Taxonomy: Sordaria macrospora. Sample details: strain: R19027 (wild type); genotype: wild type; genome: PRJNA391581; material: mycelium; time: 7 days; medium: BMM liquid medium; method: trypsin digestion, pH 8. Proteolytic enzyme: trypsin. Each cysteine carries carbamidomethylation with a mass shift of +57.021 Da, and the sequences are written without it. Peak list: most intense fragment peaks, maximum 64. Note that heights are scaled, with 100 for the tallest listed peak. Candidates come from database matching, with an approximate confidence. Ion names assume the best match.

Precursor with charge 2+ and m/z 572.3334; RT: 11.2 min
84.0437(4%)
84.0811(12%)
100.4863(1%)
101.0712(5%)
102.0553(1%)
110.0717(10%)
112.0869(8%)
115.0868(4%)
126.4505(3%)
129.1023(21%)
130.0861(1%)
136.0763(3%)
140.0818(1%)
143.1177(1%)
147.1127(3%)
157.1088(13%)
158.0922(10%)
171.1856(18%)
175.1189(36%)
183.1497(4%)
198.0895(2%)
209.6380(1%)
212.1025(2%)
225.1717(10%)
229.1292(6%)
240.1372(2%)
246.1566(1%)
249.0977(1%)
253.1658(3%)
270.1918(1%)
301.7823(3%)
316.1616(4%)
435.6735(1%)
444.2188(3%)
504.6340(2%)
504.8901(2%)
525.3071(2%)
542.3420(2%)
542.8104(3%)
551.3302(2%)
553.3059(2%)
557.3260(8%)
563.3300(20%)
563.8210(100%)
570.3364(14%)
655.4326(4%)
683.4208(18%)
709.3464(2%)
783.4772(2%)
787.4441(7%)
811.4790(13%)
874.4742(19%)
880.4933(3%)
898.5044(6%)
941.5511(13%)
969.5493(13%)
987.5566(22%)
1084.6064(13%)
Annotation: 84.0437 -> imm. Q-NH3; 101.0712 -> imm. Q; 112.0869 -> imm. R-NH3; 157.1088 -> y1-H2O; 158.0922 -> y1-NH3; 175.1189 -> y1; 229.1292 -> y2-NH3; 246.1566 -> y2; 253.1658 -> b2-NH3; 270.1918 -> b2; 316.1616 -> y3-NH3; 444.2188 -> y4-NH3; 542.3420 -> a6; 553.3059 -> b6-NH3; 563.3300 -> p-H2O++; 563.8210 -> p-NH3++; 570.3364 -> b6; 683.4208 -> b7; 787.4441 -> y8; 811.4790 -> b8; 874.4742 -> y9; 880.4933 -> b9-H2O; 898.5044 -> b9; 941.5511 -> a10; 969.5493 -> b10; 987.5566 -> y10
Sequence: RLSGGVLQSAR (confidence 0.99)
Modifications: none
Error: +0.2 ppm
Explained intensity: 70%
Cleavages seen: 8 of 10
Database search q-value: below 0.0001
From protein: C2H2-type domain-containing protein (SMACR_08106, A0A8S8ZQV6)
Location: 491-501
Residues whose order the peaks leave open: G4-V6